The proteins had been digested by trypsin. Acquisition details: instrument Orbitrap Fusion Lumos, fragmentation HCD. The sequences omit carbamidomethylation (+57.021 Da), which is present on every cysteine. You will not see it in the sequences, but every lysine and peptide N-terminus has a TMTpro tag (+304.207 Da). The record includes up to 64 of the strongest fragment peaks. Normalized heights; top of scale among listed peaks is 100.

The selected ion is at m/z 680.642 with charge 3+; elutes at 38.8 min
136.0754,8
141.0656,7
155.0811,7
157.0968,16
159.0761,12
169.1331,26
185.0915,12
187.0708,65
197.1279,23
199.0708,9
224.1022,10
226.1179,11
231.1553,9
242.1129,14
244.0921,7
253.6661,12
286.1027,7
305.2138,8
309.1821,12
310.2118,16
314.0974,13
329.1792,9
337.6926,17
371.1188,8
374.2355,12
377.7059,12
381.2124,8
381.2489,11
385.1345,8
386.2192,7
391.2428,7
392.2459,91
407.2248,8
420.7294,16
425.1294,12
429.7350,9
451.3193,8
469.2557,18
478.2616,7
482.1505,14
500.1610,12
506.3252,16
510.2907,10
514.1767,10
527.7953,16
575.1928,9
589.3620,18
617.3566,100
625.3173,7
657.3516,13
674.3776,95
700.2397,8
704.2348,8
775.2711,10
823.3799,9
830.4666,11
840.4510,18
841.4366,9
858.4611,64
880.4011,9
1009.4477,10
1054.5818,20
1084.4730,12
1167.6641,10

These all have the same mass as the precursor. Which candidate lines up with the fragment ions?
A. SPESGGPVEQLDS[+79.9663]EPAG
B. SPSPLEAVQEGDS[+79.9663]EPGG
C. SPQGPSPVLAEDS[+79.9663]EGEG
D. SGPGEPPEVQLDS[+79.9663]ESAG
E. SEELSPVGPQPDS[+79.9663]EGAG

C
The number of matched b and y ions is 1 for A, 1 for B, 6 for C, 1 for D and 1 for E.

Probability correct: 0.99
Labelled peaks: internal GP (155.08); internal PS-CO (157.10); internal PV-CO (169.13); internal PS (185.09); y2-H2O (187.07); internal PV (197.13); internal GPS-H2O (224.10); internal PQ (226.12); internal GPS (242.11); y3-H2O (244.09); whole tag (305.21); internal PVL (310.21); internal PSPV (381.21); internal PVLA (381.25); b1 (392.25); internal PVLAE (510.29); y6-H3PO4 (575.19); a3 (589.36); b3 (617.36); internal PVLAED (625.32); b4-NH3 (657.35); b4 (674.38); y7-H3PO4 (704.23); y8-H3PO4 (775.27); a6 (830.47); b6-H2O (840.45); b6-NH3 (841.44); b6 (858.46); b8 (1054.58); y11-H3PO4 (1084.47); b9 (1167.66)